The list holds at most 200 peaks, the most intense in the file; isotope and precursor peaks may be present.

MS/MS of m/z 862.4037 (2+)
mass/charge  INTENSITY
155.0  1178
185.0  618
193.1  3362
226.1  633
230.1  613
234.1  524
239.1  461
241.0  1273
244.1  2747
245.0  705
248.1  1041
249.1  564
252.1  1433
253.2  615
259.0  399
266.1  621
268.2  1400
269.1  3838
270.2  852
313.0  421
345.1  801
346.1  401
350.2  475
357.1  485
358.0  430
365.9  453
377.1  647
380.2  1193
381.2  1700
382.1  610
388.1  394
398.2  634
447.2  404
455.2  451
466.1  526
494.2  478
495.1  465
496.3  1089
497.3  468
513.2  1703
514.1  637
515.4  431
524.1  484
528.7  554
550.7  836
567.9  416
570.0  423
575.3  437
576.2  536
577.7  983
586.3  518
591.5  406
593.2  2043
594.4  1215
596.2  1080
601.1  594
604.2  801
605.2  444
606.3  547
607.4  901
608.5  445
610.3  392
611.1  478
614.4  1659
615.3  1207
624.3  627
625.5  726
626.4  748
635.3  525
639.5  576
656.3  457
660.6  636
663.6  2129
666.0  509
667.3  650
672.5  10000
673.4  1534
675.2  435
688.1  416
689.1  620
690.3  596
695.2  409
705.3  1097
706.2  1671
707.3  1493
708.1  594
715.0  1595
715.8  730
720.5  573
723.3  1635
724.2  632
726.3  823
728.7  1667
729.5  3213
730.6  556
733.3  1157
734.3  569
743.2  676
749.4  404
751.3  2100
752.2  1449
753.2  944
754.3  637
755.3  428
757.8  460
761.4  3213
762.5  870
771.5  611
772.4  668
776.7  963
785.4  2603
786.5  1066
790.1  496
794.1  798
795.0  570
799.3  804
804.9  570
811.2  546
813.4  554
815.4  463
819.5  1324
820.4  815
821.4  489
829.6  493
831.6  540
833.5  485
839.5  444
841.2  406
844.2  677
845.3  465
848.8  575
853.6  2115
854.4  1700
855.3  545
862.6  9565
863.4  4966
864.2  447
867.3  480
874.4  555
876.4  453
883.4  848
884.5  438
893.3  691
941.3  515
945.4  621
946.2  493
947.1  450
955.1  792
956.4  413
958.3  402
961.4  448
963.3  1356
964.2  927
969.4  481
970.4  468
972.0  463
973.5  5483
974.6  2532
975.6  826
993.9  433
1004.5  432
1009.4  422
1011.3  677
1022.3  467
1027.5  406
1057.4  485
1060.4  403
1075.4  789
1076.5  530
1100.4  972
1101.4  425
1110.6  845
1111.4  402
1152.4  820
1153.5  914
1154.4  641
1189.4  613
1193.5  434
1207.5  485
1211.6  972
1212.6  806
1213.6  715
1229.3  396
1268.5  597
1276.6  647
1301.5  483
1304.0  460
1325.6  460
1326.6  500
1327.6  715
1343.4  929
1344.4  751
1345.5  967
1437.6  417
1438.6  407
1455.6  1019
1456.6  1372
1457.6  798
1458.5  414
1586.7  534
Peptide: HMEDTHPDHQDILK[Label:13C(6)15N(2)], 99%
Mods: a heavy SILAC label on K14 | Explained intensity: 34% | Source protein: Rho guanine nucleotide exchange factor 6 (ARHGEF6, Q15052) | Species: Homo sapiens | Neutral mass: 1722.793 Da | Residues the ladder does not order: P7-D8
Annotation: 155.0 (y1+); 241.0 (a2+); 268.2 (y2+); 269.1 (b2+); 380.2 (b3-H2O+); 381.2 (y3+ or b3-NH3+); 398.2 (b3+); 496.3 (y4+); 497.3 (y4+ 13C); 513.2 (b4+); 514.1 (b4+ 13C); 550.7 (b9++); 586.3 (a5+); 596.2 (b5-H2O+); 607.4 (y5-NH3+); 608.5 (y5-NH3+ 13C); 614.4 (b5+); 624.3 (y5+); 672.5 (b11++); 723.3 (a6+); 733.3 (b6-H2O+); 734.3 (b6-H2O+ 13C); 751.3 (b6+); 761.4 (y6+); 762.5 (y6+ 13C); 853.6 (parent-H2O++); 945.4 (b8-H2O+); 963.3 (b8+); 964.2 (b8+ 13C); 973.5 (y8+); 974.6 (y8+ 13C); 1100.4 (b9+); 1101.4 (b9+ 13C); 1110.6 (y9+); 1111.4 (y9+ 13C); 1211.6 (y10+); 1212.6 (y10+ 13C); 1343.4 (b11+); 1344.4 (b11+ 13C); 1437.6 (y12-H2O+); 1455.6 (y12+); 1456.6 (b12+); 1457.6 (b12+ 13C); 1586.7 (y13+)

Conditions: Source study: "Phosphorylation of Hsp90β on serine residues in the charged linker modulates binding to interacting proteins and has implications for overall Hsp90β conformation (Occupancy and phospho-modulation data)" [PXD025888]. The sample originates from Homo sapiens. Spectra from Orbitrap Fusion. Fragment masses are of low resolution, good to about 0.5 m/z.